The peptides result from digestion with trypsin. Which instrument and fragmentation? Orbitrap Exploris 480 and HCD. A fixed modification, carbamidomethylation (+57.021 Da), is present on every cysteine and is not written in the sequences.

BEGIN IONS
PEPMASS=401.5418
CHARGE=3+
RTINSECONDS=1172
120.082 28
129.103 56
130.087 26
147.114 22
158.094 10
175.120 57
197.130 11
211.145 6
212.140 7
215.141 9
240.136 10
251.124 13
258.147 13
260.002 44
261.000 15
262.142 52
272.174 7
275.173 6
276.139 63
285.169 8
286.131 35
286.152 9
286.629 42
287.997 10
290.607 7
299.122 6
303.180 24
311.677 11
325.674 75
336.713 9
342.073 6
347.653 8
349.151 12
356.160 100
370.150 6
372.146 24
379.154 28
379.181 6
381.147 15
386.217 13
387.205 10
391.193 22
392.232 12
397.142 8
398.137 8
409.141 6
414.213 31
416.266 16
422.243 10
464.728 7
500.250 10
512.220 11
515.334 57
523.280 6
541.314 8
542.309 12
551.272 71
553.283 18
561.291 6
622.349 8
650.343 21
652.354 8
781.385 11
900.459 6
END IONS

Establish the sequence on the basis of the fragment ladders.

Charge 3+ and m/z 401.5418 put the neutral mass of the precursor at 1201.604 Da.

y ladder, read from the C-terminal end, beginning with water plus a proton (19.018):
y1 147.114: +128.096 = K
y2 275.173: +128.059 = Q
y3 422.243: +147.070 = F
y4 553.283: +131.040 = M
y5 652.354: +99.071 = V
Last y ion to whole peptide (MH+): 550.26 = unidentified residues

b series, read from the N-terminus, beginning at a proton (1.007):
b2 285.169: +284.162 = a gap that could be Q + R
b3 414.213: +129.044 = E
b4 551.272: +137.059 = H
b5 650.343: +99.071 = V
b6 781.385: +131.042 = M
Delta (MH+ - H2O - last b): 403.22 = unidentified residues

Partial sequence: {284.162}EHVMFQK.

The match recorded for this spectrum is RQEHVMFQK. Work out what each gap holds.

RQ accounts for the 284.162 gap (calc. 284.160).
The peptide's calculated mass is 1201.603 Da.

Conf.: 0.99
Peaks accounted for:
b5++: 325.674
b4: 551.272
b4++: 276.139
y1-H2O: 129.103
b3: 414.213
imm F: 120.082
y1-NH3: 130.087
y1: 147.114
b6++: 391.193
b5: 650.343
y4: 553.283
y2-NH3: 258.147
a3: 386.217
b6: 781.385
y3: 422.243
y5: 652.354
b2: 285.169
a5: 622.349
b7++: 464.728
y2: 275.173
a4: 523.280